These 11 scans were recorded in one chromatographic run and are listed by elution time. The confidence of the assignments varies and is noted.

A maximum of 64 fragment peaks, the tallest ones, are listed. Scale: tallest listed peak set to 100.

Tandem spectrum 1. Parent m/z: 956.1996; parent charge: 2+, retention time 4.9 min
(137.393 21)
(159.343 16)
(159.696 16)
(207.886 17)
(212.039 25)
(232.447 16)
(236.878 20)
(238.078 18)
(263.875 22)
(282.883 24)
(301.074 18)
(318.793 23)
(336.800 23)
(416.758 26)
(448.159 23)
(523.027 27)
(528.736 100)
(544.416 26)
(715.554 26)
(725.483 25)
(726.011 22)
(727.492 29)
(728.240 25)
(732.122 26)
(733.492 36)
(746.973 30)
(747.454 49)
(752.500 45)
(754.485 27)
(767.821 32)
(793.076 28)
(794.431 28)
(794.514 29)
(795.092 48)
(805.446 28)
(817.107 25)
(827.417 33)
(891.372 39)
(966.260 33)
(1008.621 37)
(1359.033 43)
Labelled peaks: no ion series assigned
Best match: unassigned

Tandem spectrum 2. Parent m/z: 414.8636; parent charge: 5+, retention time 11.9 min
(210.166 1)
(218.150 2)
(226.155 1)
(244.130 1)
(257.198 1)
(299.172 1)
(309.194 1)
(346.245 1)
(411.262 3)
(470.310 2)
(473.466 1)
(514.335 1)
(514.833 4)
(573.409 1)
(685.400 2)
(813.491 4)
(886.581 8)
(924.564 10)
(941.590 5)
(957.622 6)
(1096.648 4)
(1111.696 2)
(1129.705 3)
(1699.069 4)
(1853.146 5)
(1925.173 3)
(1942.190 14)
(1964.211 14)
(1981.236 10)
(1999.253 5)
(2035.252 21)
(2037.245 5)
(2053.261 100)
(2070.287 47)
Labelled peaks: 2070.29: parent, 1964.21: b20-NH3, 1942.19: y20, 924.56: b9-NH3, 1981.24: b20, 886.58: y9, 957.62: y10, 941.59: b9, 1853.15: b19, 514.83: y11++, 1699.07: y18, 813.49: b8, 1096.65: b11-NH3, 1129.71: y12, 1925.17: y20-NH3, 411.26: parent-H2O^5, 218.15: y2, 685.40: b7, 1111.70: y12-H2O, 346.25: y3, 299.17: b6-NH3++, 244.13: b2, 573.41: y5
Best match: KDKGGKAKKTAAAGGKKVKKA
Probability correct: 0.99
Bonds covered: 13 of 20

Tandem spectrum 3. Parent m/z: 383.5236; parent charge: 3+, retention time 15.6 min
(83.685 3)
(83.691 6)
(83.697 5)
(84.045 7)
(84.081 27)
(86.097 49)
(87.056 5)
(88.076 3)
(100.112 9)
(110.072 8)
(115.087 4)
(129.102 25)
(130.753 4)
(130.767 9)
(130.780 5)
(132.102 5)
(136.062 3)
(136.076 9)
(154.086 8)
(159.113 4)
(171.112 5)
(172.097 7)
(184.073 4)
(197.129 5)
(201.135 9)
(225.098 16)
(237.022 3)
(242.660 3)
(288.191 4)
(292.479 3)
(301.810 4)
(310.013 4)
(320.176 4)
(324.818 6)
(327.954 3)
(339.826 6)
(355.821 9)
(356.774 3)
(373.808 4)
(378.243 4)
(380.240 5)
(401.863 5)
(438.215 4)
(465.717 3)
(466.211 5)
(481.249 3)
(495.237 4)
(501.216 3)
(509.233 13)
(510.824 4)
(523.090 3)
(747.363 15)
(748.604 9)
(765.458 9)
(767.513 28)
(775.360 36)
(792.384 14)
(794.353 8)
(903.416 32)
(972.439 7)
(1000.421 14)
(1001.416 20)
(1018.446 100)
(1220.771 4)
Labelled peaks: 86.10: imm. L/I, 775.36: b6, 903.42: b7, 225.10: b2, 747.36: a6, 509.23: b8++, 110.07: imm. H, 84.05: imm. E-H2O, 87.06: imm. N, 132.10: y1
Best match: SHQREHQNI
Probability correct: 0.75

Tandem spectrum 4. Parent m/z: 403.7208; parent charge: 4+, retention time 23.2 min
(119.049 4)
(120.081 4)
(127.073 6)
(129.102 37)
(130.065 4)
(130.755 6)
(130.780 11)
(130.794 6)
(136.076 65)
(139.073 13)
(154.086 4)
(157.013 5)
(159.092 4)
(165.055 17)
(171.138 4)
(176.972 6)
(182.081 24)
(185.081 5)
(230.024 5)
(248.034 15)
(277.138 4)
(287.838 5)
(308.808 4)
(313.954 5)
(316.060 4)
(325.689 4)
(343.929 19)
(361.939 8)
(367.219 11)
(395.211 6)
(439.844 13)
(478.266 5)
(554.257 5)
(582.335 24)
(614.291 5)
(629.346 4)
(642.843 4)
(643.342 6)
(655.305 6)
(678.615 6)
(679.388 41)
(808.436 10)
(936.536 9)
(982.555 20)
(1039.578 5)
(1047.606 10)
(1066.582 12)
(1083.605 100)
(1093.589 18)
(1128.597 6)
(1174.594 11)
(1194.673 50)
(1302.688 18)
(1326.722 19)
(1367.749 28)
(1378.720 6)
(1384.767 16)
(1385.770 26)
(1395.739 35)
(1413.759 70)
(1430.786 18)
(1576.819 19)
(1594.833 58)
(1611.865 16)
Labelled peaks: 1413.76: b12-NH3, 136.08: imm. Y, 129.10: b2++, 182.08: y1, 1326.72: b11-NH3, 1430.79: b12, 1611.87: parent, 655.31: y5, 554.26: y4, 614.29: y10++, 159.09: imm. W
Best match: KKKGSKWNTRESY
Probability correct: 0.90
Bonds covered: 5 of 12

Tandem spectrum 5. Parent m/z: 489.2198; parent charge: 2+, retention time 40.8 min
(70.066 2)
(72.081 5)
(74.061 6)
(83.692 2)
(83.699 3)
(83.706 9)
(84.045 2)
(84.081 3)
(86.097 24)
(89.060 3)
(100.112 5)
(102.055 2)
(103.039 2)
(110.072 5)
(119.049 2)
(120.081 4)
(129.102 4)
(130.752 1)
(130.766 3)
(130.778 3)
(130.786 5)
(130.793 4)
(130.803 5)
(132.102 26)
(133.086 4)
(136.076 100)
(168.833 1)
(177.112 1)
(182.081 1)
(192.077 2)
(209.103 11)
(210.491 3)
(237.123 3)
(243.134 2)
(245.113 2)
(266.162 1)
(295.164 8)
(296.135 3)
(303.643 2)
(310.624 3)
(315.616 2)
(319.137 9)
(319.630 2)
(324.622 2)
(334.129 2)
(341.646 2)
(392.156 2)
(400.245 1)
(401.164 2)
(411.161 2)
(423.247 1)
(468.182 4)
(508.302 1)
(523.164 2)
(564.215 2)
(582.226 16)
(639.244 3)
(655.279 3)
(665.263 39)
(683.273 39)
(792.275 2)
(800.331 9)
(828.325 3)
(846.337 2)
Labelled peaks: no ion series assigned
Best match: unassigned

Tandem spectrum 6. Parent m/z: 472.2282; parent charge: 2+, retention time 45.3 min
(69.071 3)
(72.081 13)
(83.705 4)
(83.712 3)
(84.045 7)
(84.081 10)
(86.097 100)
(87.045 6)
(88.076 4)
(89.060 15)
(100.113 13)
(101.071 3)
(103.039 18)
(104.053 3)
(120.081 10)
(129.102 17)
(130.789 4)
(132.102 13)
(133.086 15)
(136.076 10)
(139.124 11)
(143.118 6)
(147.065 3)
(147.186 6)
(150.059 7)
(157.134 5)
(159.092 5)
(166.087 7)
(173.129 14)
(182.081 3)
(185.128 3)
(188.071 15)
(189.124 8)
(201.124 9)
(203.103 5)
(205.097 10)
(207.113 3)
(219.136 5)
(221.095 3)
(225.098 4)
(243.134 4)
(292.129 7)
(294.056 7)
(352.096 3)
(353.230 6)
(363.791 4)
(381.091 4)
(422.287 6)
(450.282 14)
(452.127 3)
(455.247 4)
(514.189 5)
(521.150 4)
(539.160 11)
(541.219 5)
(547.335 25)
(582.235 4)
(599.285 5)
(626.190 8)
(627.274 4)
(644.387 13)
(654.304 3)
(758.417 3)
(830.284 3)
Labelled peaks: 86.10: imm. L/I, 132.10: y1, 189.12: y2, 84.05: imm. Q-NH3, 514.19: b5, 627.27: b6, 225.10: b2, 101.07: imm. Q
Best match: SHSSDLQGL
Probability correct: 0.65

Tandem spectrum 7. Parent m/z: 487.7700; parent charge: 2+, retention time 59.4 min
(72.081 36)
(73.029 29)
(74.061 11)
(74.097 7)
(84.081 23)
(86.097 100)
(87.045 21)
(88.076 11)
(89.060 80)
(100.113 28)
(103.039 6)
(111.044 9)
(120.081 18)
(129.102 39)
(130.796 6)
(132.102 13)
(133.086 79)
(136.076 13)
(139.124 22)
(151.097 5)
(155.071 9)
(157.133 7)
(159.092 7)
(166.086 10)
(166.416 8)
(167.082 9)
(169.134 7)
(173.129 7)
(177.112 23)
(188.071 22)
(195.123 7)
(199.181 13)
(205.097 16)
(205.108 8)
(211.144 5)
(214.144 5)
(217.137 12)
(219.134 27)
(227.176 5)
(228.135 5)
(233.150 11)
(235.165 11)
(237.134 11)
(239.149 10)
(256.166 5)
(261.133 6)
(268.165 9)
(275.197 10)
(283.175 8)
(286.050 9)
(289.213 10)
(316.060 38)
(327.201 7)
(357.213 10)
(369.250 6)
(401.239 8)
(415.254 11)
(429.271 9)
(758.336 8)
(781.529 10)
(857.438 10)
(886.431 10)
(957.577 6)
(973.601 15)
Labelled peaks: no ion series assigned
Best match: no reliable match

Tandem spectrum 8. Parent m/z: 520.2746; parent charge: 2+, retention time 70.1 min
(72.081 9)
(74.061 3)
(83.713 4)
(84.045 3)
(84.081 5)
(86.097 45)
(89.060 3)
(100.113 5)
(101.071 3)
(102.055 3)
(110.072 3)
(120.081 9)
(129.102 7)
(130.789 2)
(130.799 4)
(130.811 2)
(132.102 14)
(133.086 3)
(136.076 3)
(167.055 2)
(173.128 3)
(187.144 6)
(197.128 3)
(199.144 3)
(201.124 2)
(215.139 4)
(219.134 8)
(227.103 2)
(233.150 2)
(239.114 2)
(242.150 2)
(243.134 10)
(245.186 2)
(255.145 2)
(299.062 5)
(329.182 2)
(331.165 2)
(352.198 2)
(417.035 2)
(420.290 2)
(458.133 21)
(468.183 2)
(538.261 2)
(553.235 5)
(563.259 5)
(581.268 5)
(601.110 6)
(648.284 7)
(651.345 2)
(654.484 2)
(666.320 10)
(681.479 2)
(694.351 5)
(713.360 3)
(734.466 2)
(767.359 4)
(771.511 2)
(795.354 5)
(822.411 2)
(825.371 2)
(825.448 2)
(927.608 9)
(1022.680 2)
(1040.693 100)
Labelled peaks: 86.10: imm. L/I, 132.10: y1, 666.32: b6, 243.13: y2-H2O, 553.24: b5, 102.06: imm. E, 74.06: imm. T, 84.05: imm. E-H2O, 110.07: imm. H, 329.18: TNI internal
Best match: AHETNILEI
Probability correct: 0.30

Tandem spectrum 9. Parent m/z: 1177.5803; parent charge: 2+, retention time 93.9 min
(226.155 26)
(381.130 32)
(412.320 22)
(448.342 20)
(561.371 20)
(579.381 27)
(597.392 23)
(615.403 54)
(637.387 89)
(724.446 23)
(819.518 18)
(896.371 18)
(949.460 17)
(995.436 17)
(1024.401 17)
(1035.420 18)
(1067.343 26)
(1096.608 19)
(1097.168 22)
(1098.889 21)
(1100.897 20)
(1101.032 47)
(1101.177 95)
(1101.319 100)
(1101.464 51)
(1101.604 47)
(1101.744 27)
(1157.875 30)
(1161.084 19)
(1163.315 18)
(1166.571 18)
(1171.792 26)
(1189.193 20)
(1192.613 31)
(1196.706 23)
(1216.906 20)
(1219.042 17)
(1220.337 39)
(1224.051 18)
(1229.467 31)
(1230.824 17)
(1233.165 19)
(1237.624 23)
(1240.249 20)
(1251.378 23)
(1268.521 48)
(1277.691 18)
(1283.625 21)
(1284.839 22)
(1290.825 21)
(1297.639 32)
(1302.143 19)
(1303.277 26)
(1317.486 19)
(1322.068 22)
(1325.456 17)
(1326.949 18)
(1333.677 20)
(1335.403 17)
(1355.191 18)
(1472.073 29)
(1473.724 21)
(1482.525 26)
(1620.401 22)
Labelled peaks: no ion series assigned
Best match: unknown

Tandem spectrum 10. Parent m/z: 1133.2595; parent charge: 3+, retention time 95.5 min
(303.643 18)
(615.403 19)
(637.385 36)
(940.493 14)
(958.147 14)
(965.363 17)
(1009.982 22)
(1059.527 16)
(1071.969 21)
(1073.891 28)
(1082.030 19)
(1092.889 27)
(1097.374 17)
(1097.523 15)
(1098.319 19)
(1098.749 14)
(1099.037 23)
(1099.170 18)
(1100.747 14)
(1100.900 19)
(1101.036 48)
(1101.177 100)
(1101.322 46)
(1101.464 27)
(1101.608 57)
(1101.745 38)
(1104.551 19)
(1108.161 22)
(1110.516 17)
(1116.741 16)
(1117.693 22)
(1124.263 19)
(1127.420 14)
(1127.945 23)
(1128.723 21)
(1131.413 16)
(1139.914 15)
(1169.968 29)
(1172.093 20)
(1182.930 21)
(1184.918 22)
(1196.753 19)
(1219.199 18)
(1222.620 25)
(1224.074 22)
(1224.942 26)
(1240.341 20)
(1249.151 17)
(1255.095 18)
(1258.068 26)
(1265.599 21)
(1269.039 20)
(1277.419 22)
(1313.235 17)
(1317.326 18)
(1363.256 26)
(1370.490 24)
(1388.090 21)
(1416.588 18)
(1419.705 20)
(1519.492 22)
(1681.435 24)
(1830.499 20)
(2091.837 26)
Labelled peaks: no ion series assigned
Best match: none found

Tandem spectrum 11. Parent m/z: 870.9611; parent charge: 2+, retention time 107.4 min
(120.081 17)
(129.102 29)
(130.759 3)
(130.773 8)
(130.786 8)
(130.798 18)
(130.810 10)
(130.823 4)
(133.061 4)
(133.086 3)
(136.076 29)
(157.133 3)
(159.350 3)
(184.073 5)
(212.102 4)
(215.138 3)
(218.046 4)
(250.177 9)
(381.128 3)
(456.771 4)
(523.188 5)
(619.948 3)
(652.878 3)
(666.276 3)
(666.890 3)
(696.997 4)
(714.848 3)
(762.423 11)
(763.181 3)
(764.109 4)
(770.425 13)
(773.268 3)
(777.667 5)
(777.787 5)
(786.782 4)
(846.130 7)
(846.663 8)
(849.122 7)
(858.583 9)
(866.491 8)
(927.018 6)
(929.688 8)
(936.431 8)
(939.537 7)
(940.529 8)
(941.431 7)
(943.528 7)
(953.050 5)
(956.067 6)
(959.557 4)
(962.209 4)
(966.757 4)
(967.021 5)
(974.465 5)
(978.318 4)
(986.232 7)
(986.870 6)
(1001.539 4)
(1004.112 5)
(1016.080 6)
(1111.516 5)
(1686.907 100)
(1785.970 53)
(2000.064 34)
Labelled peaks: no ion series assigned
Best match: unknown

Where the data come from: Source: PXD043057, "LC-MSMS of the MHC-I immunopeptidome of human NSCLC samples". The sample under study is from Homo sapiens. Proteogenomic study of the MHC class I immunopeptidome of primary non-small cell lung cancer tumors, using sample-specific RNA-seq databases to identify MHC I-associated peptides and classify them as mutated or unmutated tumor antigens. All runs are tumor samples from individual patients, some injected twice, with no treatment or control groups. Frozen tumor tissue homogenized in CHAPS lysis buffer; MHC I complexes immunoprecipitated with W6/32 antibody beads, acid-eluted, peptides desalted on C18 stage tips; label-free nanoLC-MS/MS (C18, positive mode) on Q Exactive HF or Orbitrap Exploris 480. Proteolytic digestion was not part of the sample preparation.